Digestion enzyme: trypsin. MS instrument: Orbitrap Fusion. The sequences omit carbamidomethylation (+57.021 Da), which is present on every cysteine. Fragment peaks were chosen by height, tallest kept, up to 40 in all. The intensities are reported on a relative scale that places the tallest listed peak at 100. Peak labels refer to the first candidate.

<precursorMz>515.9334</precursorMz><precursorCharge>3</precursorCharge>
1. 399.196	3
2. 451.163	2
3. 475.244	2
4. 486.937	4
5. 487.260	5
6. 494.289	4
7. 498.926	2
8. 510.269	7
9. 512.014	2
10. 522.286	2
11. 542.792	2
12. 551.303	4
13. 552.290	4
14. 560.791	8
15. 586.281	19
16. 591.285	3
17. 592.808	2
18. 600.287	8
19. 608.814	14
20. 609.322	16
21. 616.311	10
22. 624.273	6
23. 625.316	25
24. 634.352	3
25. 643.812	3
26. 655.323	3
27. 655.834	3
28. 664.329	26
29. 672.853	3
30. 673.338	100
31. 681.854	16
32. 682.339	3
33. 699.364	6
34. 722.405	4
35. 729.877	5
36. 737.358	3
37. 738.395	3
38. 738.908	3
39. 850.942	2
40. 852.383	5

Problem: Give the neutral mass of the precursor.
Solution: 1544.778 Da, where the mass equals 3 times (m/z − 1.00728).

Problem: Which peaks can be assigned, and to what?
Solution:
494.289,y(4)
609.322,y(5) +D
722.405,y(6) +I
551.303,y(9)^2+ +NHK
608.814,y(10)^2+ +D
673.338,y(11)^2+ +E
729.877,y(12)^2+ +I
600.287,b(10)^2+
643.812,b(11)^2+ +S
542.792,y(9)-NH3^2+
664.329,y(11)-H2O^2+
591.285,b(10)-H2O^2+
510.269,prec-NH3^3+

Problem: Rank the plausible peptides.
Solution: SIEDNHKIDFSLK
Posterior probability: 99%